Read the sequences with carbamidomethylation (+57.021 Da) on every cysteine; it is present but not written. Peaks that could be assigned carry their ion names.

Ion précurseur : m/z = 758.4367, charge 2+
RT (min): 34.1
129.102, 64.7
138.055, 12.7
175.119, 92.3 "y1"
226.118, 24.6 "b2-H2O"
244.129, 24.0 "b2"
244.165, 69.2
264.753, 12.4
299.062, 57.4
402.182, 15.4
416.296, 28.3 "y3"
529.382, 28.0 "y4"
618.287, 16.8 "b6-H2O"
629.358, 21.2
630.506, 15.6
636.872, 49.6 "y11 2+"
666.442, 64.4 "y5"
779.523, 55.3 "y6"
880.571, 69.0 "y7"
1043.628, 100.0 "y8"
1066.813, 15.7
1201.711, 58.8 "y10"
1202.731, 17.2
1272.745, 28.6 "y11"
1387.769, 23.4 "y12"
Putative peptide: KDAGTYTLHIIKR
Confidence: secure
Molecular formula: C68H114N20O19; Intensity explained: 69%; Backbone bonds with an ion: 10 of 12; Protein match: Pregnancy-specific beta-1-glycoprotein 9 (PSG9, Q00887); Location: 115-127; Species: Homo sapiens; Residues whose order the peaks leave open: G4-T5, I11-K12

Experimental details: The sample derives from Homo sapiens. enzyme=trypsin. The spectra were recorded with HCD fragmentation.